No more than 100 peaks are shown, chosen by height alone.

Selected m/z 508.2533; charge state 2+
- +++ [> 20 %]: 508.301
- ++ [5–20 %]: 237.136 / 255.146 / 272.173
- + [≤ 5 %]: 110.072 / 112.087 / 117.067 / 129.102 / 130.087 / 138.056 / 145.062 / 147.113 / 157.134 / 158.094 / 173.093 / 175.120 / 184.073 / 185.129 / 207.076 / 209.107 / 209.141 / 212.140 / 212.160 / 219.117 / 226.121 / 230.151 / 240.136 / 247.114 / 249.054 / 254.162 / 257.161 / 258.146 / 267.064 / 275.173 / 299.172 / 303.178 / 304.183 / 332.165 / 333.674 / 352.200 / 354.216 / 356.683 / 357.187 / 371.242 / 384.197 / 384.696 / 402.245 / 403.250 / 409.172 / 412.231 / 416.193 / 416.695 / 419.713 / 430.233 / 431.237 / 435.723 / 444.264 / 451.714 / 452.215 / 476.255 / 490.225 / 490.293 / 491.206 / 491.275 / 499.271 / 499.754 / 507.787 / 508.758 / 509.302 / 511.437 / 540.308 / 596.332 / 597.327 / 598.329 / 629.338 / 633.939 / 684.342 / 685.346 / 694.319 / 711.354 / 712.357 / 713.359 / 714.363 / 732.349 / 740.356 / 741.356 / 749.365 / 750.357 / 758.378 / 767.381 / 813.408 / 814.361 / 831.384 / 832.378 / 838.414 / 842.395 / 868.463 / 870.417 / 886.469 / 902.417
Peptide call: LAM(ox)SNAHQK
Posterior probability: 90%
Alternatives: nothing close
Molecular formula: C41H70N14O14S | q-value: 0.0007 | Protein: Heat shock protein 83 (Gp93, Q9VAY2) | Location: 658-666 | Taxon: Drosophila melanogaster | Precursor neutral mass: 1014.492 Da | Order not fixed by the main ion series: S4-A6
Peaks accounted for: H immonium (110.072), y1-H2O (129.102), y1-NH3 (130.087), y1 (147.113), a2 (157.134), b2 (185.129), y2-H2O (257.161), y2-NH3 (258.146), y2 (275.173), b3 (332.165), y6-H2O^2 (333.674), y7-CH4SO^2 (384.197), y3 (412.231), y7^2 (416.193), y7^2 isotope (416.695), y8-CH4SO^2 (419.713), y8^2 (451.714), y8^2 isotope (452.215), precursor-CH4SO^2 (476.255), y6 (684.342), y6 isotope (685.346), y7-CH4SO (767.381), y7-NH3 (814.361), y7 (831.384), y8-CH4SO (838.414), y8 (902.417)

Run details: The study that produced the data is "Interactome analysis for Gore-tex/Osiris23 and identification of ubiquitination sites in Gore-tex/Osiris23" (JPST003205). Species sampled: Drosophila melanogaster. Sample details: strain: Schneider 2 (S2) cells; material: cultured cells; medium: Sf-900II serum-free medium. Digestion: trypsin.